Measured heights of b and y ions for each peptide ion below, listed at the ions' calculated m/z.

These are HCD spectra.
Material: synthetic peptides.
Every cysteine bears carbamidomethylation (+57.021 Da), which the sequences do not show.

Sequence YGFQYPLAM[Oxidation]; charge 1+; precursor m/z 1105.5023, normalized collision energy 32
```text
166.053 [10] <y1>,
221.092 [4] <b2>,
237.090 [48] <y2>,
350.174 [8] <y3>,
368.160 [9] <b3>,
447.227 [100] <y4>,
496.219 [16] <b4>,
610.291 [14] <y5>,
659.282 [5] <b5>,
756.335 [2] <b6>
```

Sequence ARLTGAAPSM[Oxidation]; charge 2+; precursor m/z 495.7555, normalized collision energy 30
```text
166.053 [25] <y1>,
228.146 [1] <b2>,
253.085 [15] <y2>,
321.190 [2] <b7++>,
350.138 [65] <y3>,
421.175 [6] <y4>,
499.299 [1] <b5>,
570.336 [13] <b6>,
641.373 [100] <b7>,
825.458 [15] <b9>
```

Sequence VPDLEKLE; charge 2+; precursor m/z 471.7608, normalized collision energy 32
```text
148.060 [12] <y1>,
197.128 [4] <b2>,
261.145 [5] <y2>,
312.155 [2] <b3>,
389.239 [14] <y3>,
422.227 [100] <y7++>,
518.282 [10] <y4>,
554.282 [1] <b5>,
631.366 [16] <y5>,
682.377 [1] <b6>,
746.393 [28] <y6>,
843.446 [13] <y7>
```

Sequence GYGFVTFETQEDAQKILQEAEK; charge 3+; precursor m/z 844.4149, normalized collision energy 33
```text
147.113 [21] <y1>,
221.092 [56] <b2>,
276.155 [13] <y2>,
278.114 [99] <b3>,
347.193 [34] <y3>,
425.182 [24] <b4>,
476.235 [25] <y4>,
524.250 [8] <b5>,
604.294 [34] <y5>,
636.843 [5] <y11++>,
701.365 [9] <y12++>,
717.378 [73] <y6>,
765.394 [8] <y13++>,
772.366 [4] <b7>,
815.918 [48] <y14++>,
830.462 [34] <y7>,
880.439 [40] <y15++>,
953.973 [48] <y16++>,
958.557 [34] <y8>,
1004.497 [100] <y17++>,
1028.505 [5] <b18++>,
1054.031 [32] <y18++>,
1086.615 [17] <y9>,
1127.566 [8] <y19++>,
1156.076 [12] <y20++>,
1157.652 [21] <y10>,
1272.679 [29] <y11>,
1401.722 [30] <y12>,
1529.781 [6] <y13>,
1630.828 [14] <y14>,
1759.871 [5] <y15>
```

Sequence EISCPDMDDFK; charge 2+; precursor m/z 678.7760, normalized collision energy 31
```text
147.113 [5] <y1>,
243.134 [11] <b2>,
294.181 [14] <y2>,
330.166 [2] <b3>,
409.208 [7] <y3>,
434.181 [9] <y7++>,
514.197 [7] <y8++>,
524.235 [8] <y4>,
655.276 [15] <y5>,
770.303 [6] <y6>,
867.355 [100] <y7>,
1027.386 [11] <y8>,
1114.418 [40] <y9>
```

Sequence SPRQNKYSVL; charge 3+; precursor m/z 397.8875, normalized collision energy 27
```text
132.102 [100] <y1>,
185.092 [3] <b2>,
231.170 [4] <y2>,
235.130 [1] <b4++>,
292.151 [3] <b5++>,
341.193 [6] <b3>,
356.198 [16] <b6++>,
437.730 [28] <b7++>,
469.252 [6] <b4>,
481.246 [59] <b8++>,
504.285 [5] <y8++>,
530.780 [27] <b9++>,
552.812 [11] <y9++>,
583.295 [32] <b5>,
711.390 [27] <b6>,
874.453 [8] <b7>,
961.485 [1] <b8>
```

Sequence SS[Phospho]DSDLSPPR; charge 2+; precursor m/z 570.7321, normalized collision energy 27
```text
175.119 [8] <y1>,
255.038 [4] <b2>,
272.172 [6] <y2>,
369.224 [100] <y3>,
370.065 [2] <b3>,
456.257 [86] <y4>,
569.341 [36] <y5>,
572.124 [3] <b5>,
684.367 [21] <y6>,
685.208 [2] <b6>,
771.400 [24] <y7>,
772.240 [2] <b7>,
886.427 [8] <y8>
```